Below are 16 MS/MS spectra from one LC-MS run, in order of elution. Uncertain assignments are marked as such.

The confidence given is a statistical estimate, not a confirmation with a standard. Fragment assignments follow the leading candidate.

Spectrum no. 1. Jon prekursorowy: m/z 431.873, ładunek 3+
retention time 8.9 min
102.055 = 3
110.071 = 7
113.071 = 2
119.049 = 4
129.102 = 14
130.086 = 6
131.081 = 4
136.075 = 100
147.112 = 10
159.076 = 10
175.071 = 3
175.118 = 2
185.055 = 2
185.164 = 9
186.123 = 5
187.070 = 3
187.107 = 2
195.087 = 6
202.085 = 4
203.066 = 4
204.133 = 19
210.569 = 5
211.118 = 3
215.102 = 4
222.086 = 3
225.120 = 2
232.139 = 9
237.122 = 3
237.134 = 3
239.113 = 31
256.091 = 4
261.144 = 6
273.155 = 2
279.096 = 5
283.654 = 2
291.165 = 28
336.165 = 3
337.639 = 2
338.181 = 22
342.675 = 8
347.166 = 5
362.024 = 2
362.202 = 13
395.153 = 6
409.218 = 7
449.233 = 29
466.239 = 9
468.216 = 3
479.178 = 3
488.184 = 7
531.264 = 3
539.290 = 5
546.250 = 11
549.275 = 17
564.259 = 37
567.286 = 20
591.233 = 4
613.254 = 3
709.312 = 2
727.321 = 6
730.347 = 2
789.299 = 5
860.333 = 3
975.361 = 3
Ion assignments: 110.071: imm. H | 129.102: y1-18 | 130.086: y1-17 | 131.081: int GT-28 | 136.075: imm. Y | 147.112: y1 | 159.076: int GT | 175.071: int DS-28 | 185.055: int DS-18 | 186.123: y2-18 | 187.107: y2-17 | 203.066: int DS | 204.133: y2 | 211.118: a2 | 225.120: y5(2+) | 237.134: int HV | 239.113: b2 | 273.155: y3-18 | 279.096: int YD | 291.165: y3 | 338.181: b3 | 362.202: y4 | 409.218: b4 | 449.233: y5 | 466.239: b5 | 539.290: a6 | 546.250: y6-18 | 549.275: b6-18 | 564.259: y6 | 567.286: b6 | 709.312: y7-18 | 727.321: y7 | 730.347: b7
Hits:
1. THVAGTYDSASGK | 99%
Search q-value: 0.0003
Peptide ends: one end was not made by the enzyme

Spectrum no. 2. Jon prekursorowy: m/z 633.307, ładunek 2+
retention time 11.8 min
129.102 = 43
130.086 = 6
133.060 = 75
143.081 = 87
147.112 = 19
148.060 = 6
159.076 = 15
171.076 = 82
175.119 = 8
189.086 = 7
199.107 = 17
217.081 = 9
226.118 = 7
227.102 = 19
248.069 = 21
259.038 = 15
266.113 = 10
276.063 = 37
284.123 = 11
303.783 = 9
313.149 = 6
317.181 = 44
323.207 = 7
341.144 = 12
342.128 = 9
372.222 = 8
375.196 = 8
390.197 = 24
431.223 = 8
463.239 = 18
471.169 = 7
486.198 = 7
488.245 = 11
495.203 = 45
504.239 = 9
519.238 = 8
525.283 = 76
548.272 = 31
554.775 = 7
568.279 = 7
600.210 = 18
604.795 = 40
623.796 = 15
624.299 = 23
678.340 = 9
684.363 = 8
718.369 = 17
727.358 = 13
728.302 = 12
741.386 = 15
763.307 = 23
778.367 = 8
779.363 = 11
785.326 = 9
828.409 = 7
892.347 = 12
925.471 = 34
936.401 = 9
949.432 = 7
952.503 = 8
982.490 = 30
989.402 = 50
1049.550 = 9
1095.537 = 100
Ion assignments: 129.102: y1-18 | 130.086: y1-17 | 143.081: a2 | 147.112: y1 | 171.076: b2 | 199.107: int P[Oxidation]P[Oxidation]-28 | 227.102: int P[Oxidation]P[Oxidation] | 266.113: b3-18 | 284.123: b3 | 313.149: a4 | 317.181: y3 | 341.144: b4 | 431.223: y4 | 463.239: y10(2+) | 488.245: y5 | 548.272: y12(2+) | 604.795: y13(2+) | 624.299: parent-18(2+) | 684.363: y7 | 741.386: y8 | 778.367: b9 | 925.471: y10 | 949.432: b11 | 982.490: y11 | 1095.537: y12
Hits:
1. GP[Oxidation]P[Oxidation]GPSGPVGNP[Oxidation]GK | 75%

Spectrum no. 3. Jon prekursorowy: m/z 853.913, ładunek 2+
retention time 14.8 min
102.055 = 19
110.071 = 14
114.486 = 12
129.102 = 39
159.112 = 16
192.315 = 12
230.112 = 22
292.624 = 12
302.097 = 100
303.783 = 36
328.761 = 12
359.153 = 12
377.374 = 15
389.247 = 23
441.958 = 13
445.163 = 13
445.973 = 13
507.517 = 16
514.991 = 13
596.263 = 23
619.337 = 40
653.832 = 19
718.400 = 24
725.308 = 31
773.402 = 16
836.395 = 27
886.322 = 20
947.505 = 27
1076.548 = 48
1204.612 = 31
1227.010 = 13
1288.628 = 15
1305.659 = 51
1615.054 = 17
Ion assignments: 102.055: imm. E | 129.102: y1-18 | 230.112: int TQ | 302.097: b3 | 359.153: int TQE | 389.247: y3 | 619.337: y5 | 718.400: y6 | 947.505: y8 | 1076.548: y9 | 1204.612: y10 | 1288.628: y11-17 | 1305.659: y11
Hits:
1. DGEVTQETQVTENKK via the M+1 peak | 99%
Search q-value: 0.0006

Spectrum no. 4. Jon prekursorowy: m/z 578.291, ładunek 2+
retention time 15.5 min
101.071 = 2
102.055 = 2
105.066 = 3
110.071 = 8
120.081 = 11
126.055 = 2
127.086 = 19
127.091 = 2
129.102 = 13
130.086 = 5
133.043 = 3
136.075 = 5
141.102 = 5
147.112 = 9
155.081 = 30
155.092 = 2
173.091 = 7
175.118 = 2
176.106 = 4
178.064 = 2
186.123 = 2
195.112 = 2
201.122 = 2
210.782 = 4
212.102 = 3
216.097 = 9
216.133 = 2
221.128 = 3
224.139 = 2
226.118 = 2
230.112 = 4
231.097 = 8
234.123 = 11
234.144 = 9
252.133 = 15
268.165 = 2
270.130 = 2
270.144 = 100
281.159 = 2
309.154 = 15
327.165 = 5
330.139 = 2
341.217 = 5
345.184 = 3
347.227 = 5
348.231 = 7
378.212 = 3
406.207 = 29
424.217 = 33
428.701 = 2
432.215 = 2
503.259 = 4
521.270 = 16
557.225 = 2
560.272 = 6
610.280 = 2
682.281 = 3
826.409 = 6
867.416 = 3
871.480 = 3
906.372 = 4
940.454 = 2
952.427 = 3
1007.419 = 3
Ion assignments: 127.086: a2 | 129.102: y1-18 | 130.086: y1-17 | 136.075: imm. Y | 147.112: y1 | 155.081: b2 | 224.139: a3 | 234.123: b3-18 | 252.133: b3 | 281.159: a4 | 309.154: b4 | 378.212: a5 | 406.207: b5 | 503.259: b6
Hits:
1. GPPGPPGPMGYK via the M+1 peak | 85%
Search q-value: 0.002

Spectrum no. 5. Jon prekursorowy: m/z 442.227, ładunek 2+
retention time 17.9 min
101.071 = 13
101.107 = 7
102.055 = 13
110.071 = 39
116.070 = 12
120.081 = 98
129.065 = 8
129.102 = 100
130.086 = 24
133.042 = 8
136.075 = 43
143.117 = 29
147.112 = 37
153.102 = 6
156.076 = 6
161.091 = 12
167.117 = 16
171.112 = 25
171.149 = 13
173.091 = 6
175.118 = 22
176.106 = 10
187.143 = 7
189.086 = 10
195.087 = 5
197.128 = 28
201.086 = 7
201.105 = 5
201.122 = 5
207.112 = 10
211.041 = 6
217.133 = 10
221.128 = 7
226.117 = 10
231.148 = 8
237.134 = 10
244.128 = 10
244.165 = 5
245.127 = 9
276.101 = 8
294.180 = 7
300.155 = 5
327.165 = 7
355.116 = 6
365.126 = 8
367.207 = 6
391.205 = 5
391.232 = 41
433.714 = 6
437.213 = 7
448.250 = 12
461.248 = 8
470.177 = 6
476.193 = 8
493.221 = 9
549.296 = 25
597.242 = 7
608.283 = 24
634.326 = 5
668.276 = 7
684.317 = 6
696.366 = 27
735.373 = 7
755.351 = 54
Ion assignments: 101.107: a1 | 120.081: imm. F | 129.102: y1-18 | 130.086: y1-17 | 133.042: imm. C(cam) | 147.112: y1 | 294.180: y2 | 365.126: int FGC[Carbamidomethyl] | 391.232: y3 | 433.714: parent-17(2+) | 476.193: b4-17 | 493.221: b4 | 608.283: y5 | 755.351: y6
Hits:
1. KFGC[Carbamidomethyl]PFK | 98%
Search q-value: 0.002
Peptide ends: one end was not made by the enzyme

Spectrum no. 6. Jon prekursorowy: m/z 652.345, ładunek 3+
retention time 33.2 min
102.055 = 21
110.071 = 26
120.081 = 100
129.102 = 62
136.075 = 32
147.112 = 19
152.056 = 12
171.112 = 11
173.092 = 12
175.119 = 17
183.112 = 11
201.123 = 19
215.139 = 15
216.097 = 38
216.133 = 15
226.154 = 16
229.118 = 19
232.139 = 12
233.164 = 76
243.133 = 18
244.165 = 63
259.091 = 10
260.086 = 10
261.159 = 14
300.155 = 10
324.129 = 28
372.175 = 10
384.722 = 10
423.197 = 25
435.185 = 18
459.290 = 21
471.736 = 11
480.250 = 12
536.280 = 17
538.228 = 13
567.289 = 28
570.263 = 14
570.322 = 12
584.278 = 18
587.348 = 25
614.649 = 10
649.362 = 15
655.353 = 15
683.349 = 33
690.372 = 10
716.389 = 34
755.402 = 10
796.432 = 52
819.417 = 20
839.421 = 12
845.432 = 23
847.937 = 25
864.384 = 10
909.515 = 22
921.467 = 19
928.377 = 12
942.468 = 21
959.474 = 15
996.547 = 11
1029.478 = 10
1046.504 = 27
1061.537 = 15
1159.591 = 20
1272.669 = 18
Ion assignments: nothing assigned
Hits: no reliable match

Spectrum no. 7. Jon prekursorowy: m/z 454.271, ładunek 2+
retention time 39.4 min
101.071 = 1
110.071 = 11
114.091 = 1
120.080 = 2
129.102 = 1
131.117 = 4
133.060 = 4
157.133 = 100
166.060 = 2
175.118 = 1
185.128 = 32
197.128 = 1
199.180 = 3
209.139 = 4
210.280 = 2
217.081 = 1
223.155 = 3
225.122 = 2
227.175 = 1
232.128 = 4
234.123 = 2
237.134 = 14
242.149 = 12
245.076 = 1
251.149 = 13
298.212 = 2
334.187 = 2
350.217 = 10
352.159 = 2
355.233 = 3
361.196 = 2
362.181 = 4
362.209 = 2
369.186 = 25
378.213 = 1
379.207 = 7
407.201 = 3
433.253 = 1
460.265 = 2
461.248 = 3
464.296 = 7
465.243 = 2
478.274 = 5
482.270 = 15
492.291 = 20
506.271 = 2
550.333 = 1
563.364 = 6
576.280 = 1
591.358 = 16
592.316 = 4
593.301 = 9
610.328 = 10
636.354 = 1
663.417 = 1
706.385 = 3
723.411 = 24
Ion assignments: 101.071: imm. Q | 110.071: imm. H | 133.060: y1 | 157.133: a2 | 185.128: b2 | 199.180: int IL-28 | 209.139: int HV-28 | 223.155: int IH-28 | 227.175: int IL | 232.128: y2 | 237.134: int HV | 242.149: int LQ | 251.149: int IH | 298.212: b3 | 350.217: int IHV | 352.159: y3-17 | 355.233: int ILQ | 362.209: y6(2+) | 369.186: y3 | 379.207: int QIH | 465.243: y4-17 | 478.274: int QIHV | 482.270: y4 | 492.291: int LQIH | 593.301: y5-17 | 610.328: y5 | 706.385: y6-17 | 723.411: y6
Hits:
1. AILQIHVN | 99%
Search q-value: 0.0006
Peptide ends: one end was not made by the enzyme

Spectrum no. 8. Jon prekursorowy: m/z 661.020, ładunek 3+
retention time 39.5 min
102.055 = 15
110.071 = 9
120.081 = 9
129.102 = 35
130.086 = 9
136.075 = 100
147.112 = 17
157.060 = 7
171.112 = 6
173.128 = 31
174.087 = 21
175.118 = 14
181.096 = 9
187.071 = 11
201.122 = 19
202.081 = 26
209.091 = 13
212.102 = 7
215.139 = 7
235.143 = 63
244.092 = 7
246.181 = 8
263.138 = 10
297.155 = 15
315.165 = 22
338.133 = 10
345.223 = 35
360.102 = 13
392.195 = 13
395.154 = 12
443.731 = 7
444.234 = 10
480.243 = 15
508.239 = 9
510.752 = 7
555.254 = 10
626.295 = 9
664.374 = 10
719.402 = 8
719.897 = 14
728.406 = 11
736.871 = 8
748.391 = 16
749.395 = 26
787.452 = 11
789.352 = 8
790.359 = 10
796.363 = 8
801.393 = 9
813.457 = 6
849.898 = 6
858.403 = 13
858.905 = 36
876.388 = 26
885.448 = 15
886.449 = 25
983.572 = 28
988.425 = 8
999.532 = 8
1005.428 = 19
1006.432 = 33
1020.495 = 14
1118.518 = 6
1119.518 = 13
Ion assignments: 102.055: a1 | 129.102: y1-18 | 130.086: y1-17 | 147.112: y1 | 173.128: y3(2+) | 209.091: b2-18 | 246.181: y2 | 338.133: b3-18 | 395.154: b4-18 | 508.239: b5-18 | 664.374: y12(2+) | 719.402: y13-18(2+) | 719.897: y13-17(2+) | 728.406: y13(2+) | 787.452: y7 | 813.457: y15(2+) | 983.572: y9
Hits:
1. EPEGIQSEKPVIEQ[Deamidated]AVVK | 85%
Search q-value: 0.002

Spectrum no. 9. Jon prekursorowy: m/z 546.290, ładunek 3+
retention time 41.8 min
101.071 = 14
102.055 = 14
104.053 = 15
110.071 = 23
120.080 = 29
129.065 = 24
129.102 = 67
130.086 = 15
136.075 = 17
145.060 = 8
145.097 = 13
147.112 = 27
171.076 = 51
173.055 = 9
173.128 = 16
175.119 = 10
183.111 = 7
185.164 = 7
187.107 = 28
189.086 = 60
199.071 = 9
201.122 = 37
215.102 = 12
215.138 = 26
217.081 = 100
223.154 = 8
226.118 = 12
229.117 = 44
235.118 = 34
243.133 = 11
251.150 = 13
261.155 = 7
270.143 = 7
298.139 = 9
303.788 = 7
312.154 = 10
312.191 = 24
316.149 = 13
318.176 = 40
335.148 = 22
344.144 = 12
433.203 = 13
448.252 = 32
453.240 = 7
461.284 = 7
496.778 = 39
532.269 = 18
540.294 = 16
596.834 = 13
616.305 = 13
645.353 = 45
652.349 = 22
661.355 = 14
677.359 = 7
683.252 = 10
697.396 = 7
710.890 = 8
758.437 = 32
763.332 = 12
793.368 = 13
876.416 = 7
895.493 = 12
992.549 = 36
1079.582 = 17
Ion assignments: 102.055: a1 | 136.075: imm. Y | 175.119: y1 | 189.086: a2 | 199.071: b2-18 | 217.081: b2 | 298.139: b3-18 | 316.149: b3 | 540.294: y9(2+) | 596.834: y10(2+) | 652.349: y11-18(2+) | 661.355: y11(2+) | 710.890: y12(2+) | 1079.582: y9
Hits:
1. ESVELYLNVSEKAR | 65%

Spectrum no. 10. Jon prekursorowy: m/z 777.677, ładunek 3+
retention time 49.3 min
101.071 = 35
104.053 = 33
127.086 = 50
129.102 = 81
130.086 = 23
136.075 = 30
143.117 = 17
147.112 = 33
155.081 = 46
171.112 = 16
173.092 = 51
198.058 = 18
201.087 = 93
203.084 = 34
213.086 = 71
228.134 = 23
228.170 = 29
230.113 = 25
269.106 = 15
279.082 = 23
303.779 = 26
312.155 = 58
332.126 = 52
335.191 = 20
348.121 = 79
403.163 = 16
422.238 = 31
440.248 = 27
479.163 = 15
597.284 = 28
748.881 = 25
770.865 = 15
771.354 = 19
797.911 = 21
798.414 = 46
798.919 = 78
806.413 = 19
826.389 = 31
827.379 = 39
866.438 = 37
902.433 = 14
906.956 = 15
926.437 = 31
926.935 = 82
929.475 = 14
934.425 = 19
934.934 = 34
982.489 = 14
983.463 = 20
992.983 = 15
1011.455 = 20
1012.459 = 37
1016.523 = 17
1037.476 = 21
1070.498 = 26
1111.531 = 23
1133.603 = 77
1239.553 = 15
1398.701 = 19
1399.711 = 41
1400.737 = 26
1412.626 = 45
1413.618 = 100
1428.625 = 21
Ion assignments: 104.053: imm. M | 129.102: y1-18 | 130.086: y1-17 | 147.112: y1 | 173.092: a2 | 201.087: b2 | 312.155: int PDV | 335.191: y3 | 348.121: b3 | 440.248: int PDVK | 479.163: b4 | 597.284: y5 | 771.354: y14(2+) | 827.379: y7 | 926.437: y8 | 926.935: y17(2+) | 983.463: y9 | 1070.498: y10 | 1413.618: y13
Hits:
1. AEM[Oxidation]MPDVKPDMSGVTQ[Deamidated]FDSTK | 50%
2. AEMM[Oxidation]PDVKPDMSGVTQ[Deamidated]FDSTK | 45%

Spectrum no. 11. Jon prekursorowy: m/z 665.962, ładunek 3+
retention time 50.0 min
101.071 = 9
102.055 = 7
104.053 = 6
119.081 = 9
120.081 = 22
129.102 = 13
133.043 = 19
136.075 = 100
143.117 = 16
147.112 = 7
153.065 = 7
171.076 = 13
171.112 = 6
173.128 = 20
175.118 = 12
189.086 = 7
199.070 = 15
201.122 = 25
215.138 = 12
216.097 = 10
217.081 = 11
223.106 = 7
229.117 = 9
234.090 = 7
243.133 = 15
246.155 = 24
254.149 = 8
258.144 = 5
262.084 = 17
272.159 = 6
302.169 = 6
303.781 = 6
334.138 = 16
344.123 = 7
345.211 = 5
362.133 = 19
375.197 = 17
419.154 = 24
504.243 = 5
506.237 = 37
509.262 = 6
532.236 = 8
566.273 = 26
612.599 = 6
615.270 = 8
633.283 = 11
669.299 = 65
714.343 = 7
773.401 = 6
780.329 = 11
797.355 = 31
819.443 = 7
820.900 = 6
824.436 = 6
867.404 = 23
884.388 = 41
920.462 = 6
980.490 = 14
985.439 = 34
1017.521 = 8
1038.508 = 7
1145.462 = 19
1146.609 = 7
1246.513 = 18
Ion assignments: 101.071: imm. Q | 102.055: a1 | 104.053: imm. M | 133.043: imm. C(cam) | 136.075: imm. Y | 143.117: int GL-28 | 171.112: int GL | 173.128: int TV-28 | 175.118: y1 | 189.086: a2 | 199.070: b2-18 | 201.122: int TV | 215.138: int LT | 216.097: int SQ | 217.081: b2 | 234.090: int TC[Carbamidomethyl]-28 | 246.155: y2 | 254.149: int GLT-18 | 262.084: int TC[Carbamidomethyl] | 272.159: int GLT | 302.169: int TVT | 362.133: b3-18 | 375.197: y3 | 419.154: b4-18 | 506.237: y4 | 532.236: b5-18 | 633.283: b6-18 | 669.299: y5 | 780.329: y6-17 | 797.355: y6 | 884.388: y7 | 985.439: y8 | 1145.462: y9 | 1246.513: y10
Hits:
1. ESYGLTVTC[Carbamidomethyl]TSQYMEAR | 99%
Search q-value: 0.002
Peptide ends: one end was not made by the enzyme

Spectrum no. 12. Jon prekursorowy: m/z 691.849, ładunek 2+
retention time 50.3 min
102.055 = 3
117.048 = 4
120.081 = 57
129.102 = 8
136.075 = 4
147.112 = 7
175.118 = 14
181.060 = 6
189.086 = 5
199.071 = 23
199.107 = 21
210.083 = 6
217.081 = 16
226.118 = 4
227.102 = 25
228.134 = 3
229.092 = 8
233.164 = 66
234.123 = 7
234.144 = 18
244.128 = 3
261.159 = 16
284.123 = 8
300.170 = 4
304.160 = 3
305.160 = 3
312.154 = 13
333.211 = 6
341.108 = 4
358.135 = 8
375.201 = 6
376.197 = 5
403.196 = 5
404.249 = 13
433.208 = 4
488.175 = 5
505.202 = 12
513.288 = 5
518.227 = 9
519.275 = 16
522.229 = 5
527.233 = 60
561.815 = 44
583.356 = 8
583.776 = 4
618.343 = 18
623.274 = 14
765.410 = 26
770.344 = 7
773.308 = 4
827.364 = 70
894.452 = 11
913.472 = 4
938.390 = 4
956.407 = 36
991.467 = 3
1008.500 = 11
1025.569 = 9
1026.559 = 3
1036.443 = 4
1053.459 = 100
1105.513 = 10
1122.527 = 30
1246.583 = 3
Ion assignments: 102.055: imm. E | 120.081: imm. F | 129.102: y1-18 | 147.112: y1 | 233.164: a2 | 234.144: y2 | 261.159: b2 | 333.211: y3 | 358.135: int NNE | 375.201: b3 | 404.249: y4 | 433.208: int FVDA | 505.202: int NNEF | 519.275: y5 | 618.343: y6 | 765.410: y7 | 894.452: y8 | 991.467: y9-17 | 1008.500: y9 | 1105.513: y10-17 | 1122.527: y10
Hits:
1. FINNEFVDAVSK | 99%
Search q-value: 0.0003
Peptide ends: one end was not made by the enzyme

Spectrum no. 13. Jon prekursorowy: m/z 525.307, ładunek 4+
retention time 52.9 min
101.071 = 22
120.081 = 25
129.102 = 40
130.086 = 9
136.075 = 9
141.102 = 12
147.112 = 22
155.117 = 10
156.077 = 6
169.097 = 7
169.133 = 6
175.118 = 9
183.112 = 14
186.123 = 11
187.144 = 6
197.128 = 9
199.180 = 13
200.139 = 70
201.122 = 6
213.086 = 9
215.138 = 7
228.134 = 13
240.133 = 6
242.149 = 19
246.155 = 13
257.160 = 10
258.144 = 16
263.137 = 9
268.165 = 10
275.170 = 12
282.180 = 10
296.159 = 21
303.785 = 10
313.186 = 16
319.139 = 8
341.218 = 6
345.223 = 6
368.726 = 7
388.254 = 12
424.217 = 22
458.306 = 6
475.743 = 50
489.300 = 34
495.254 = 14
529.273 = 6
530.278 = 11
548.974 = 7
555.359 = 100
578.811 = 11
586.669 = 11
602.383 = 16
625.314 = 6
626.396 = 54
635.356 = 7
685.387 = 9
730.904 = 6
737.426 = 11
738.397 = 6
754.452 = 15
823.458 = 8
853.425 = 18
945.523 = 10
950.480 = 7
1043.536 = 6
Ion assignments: 101.071: imm. Q | 129.102: y1-18 | 130.086: y1-17 | 147.112: y1 | 200.139: a2 | 228.134: b2 | 257.160: y2-18 | 258.144: y2-17 | 275.170: y2 | 341.218: b3 | 388.254: y3 | 489.300: y4 | 548.974: y14(3+) | 586.669: y15(3+) | 602.383: y5 | 823.458: b7-18 | 945.523: y8
Hits:
1. NLILK[Carbamidomethyl]SDALKDDIITLQK | 45%
2. NLILKSDALK[Carbamidomethyl]DDIITLQK | 20%
3. NLILKSD[Carbamidomethyl]ALKDDIITLQK | 5%

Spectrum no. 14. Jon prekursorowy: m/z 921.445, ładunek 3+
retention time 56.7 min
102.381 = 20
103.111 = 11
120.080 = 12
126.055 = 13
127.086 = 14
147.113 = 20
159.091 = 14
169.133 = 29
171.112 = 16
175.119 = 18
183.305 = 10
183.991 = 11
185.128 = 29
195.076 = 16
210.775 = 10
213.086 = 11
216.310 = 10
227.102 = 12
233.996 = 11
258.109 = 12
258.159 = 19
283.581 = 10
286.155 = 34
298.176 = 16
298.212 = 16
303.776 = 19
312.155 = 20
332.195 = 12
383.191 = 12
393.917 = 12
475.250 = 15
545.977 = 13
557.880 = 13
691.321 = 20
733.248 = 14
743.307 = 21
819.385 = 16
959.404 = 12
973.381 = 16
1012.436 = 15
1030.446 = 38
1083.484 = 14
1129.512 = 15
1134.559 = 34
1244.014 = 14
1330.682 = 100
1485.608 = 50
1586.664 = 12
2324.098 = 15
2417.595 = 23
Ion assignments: 147.113: y1 | 159.091: imm. W | 258.159: a2 | 286.155: b2 | 298.176: int PVT | 475.250: y4 | 691.321: y6 | 819.385: y7 | 959.404: b8 | 1012.436: b9-18 | 1030.446: b9 | 1129.512: b10 | 1134.559: y10 | 1330.682: y12
Hits:
1. VWTQDDDVAVETAPVTLTQSEQAEK via the M+2 peak | 90%
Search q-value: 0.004

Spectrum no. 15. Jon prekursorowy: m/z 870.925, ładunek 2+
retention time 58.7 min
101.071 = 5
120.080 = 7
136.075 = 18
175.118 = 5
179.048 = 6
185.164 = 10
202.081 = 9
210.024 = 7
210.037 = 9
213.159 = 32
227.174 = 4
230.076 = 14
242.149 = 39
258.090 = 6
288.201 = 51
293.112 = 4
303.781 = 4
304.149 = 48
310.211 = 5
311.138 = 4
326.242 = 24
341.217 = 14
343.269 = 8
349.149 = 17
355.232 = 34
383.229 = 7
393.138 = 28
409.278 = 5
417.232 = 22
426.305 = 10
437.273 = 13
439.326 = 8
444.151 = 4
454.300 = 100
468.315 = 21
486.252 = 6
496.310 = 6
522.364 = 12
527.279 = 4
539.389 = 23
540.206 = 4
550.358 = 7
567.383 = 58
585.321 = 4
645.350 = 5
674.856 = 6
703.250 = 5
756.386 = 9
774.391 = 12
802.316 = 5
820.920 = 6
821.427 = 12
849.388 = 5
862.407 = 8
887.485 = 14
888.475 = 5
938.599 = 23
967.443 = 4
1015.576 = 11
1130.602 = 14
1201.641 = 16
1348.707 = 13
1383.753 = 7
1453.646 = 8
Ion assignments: 120.080: imm. F | 136.075: imm. Y | 175.118: y1 | 202.081: a2 | 230.076: b2 | 288.201: y2 | 393.138: b3 | 486.252: int DK[Methyl]VE | 540.206: b4 | 645.350: y5 | 674.856: y11(2+) | 756.386: y12(2+) | 774.391: y6 | 862.407: parent-17(2+) | 967.443: b8 | 1015.576: y8 | 1130.602: y9 | 1201.641: y10 | 1348.707: y11 | 1453.646: b12
Hits:
1. NDYFADK[Methyl]VEELDLR | 40%
2. NDYFAD[Methyl]KVEELDLR | 15%
3. NDYFADKVE[Methyl]ELDLR | 15%

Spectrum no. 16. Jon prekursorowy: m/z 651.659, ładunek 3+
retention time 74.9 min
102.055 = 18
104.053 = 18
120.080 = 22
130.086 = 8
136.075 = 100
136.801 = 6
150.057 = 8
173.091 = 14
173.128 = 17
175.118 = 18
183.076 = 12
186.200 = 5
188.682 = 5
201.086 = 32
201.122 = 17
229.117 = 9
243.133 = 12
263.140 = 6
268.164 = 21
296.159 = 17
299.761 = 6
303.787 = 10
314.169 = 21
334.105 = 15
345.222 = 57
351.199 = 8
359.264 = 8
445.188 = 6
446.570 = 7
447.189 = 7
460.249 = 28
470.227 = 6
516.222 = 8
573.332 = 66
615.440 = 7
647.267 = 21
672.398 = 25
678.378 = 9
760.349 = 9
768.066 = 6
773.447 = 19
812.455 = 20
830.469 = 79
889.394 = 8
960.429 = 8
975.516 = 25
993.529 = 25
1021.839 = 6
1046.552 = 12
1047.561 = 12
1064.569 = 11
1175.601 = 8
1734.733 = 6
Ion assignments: 102.055: a1 | 104.053: imm. M | 136.075: imm. Y | 173.091: a2 | 173.128: int TV-28 | 175.118: y1 | 183.076: b2-18 | 201.086: b2 | 201.122: int TV | 229.117: int DL | 243.133: int LE | 296.159: b3-18 | 314.169: b3 | 334.105: int MSD | 345.222: y3 | 445.188: int SDLE | 447.189: int IMSD | 460.249: y4 | 573.332: y5 | 647.267: b6 | 672.398: y6 | 760.349: b7 | 773.447: y7 | 812.455: y8-18 | 830.469: y8 | 889.394: b8 | 960.429: b9 | 975.516: y9-18 | 993.529: y9 | 1046.552: y10-18 | 1047.561: y10-18 M+1 | 1064.569: y10 | 1175.601: y11-18
Hits:
1. EAIMSDLEAYGTVIDGLR | 99%
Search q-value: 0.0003
Peptide ends: one end was not made by the enzyme

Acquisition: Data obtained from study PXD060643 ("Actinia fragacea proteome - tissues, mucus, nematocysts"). Sample source (organism): Actinia fragacea. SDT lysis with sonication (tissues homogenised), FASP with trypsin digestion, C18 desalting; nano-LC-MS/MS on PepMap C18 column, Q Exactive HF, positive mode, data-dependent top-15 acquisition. Sample details: extract: SDT buffer protein extract, trypsin digest. The digest was prepared with trypsin. Setup: Q Exactive HF, HCD.